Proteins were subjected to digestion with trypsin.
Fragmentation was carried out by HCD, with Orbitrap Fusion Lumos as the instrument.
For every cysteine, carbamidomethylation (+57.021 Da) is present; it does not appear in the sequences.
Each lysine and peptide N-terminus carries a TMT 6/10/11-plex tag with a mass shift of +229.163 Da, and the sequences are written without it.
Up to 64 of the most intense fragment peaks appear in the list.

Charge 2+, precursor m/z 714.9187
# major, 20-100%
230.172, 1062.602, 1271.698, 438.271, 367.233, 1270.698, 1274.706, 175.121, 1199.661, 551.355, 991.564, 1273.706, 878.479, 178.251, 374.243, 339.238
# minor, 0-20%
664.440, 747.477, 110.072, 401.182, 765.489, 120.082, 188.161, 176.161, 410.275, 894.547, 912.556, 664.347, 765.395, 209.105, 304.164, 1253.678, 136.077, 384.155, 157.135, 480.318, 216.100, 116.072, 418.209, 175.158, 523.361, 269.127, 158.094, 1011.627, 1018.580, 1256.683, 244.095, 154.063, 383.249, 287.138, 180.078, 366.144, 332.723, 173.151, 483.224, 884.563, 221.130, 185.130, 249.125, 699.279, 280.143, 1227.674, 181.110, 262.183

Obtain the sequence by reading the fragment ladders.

The precursor has m/z 714.9187 and charge 2+, which gives a neutral mass of 1427.823 Da.

The y ions, taken from the C-terminus, build up from water plus a proton (19.018):
y1 175.121: +156.103 = R
y2 304.164: +129.043 = E
y3 418.209: +114.045 = N
y5 664.347: +246.138 = a gap (could be F + V, in either order)
y6 765.395: +101.048 = T
y7 878.479: +113.084 = L/I
y8 991.564: +113.085 = L/I
y9 1062.602: +71.038 = A
From the last y ion up to MH+: 366.23 = H with the terminal +229.16

Reading from the N-terminal end, the b series starts at a proton (1.007):
b1 367.233: +366.226 = H with the terminal +229.16
b2 438.271: +71.038 = A
b3 551.355: +113.084 = L/I
b4 664.440: +113.085 = L/I
b5 765.489: +101.049 = T
b6 912.556: +147.067 = F
b7 1011.627: +99.071 = V
What remains between the final b ion and the whole peptide (MH+, less water)? 399.19 = a gap of unknown composition

HAILTFVNER is the matched peptide, and its calculated mass is 1427.809 Da. The steps do not tell L from I, so the letters chosen there are not shown by the ladders.

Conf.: almost certain, 99%
Fragment matches: {"imm H": 110.072, "imm F": 120.082, "int. AI-CO": 157.135, "y1-NH3": 158.094, "y1": 175.121, "int. AI": 185.130, "int. NE-CO": 216.100, "int. TF-CO": 221.130, "whole tag": 230.172, "int. NE": 244.095, "int. TF": 249.125, "y2-NH3": 287.138, "y2": 304.164, "a1": 339.238, "b1": 367.233, "b5-H2O(2+)": 374.243, "b5(2+)": 383.249, "y3-NH3": 401.182, "a2": 410.275, "y3": 418.209, "b2": 438.271, "a3": 523.361, "b3": 551.355, "y5": 664.347, "b4": 664.440, "b5-H2O": 747.477, "y6": 765.395, "b5": 765.489, "y7": 878.479, "a6": 884.563, "b6-H2O": 894.547, "b6": 912.556, "y8": 991.564, "b7": 1011.627, "y9": 1062.602}